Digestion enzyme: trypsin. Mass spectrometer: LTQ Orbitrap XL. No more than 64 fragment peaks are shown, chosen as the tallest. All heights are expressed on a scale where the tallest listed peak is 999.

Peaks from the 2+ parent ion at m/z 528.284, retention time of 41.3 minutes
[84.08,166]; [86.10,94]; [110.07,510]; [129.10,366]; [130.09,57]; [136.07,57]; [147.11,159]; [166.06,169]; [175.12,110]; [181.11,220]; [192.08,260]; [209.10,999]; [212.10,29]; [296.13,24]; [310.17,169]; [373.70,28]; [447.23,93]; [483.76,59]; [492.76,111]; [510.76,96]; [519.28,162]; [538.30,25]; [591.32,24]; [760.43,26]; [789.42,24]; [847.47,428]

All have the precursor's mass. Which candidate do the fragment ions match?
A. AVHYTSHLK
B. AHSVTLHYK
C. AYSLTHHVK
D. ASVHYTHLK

It is B, AHSVTLHYK.

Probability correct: 99%
Fragment matches:
147.11,y1
310.17,y2
447.23,y3
760.43,y6
847.47,y7
492.76,y8 2+
209.10,b2
296.13,b3
373.70,b7 2+
129.10,y1-H2O
130.09,y1-NH3
483.76,y8-H2O 2+
591.32,b6-H2O
181.11,a2
519.28,precursor-H2O 2+
84.08,immonium K-NH3
86.10,immonium L/I
110.07,immonium H
136.07,immonium Y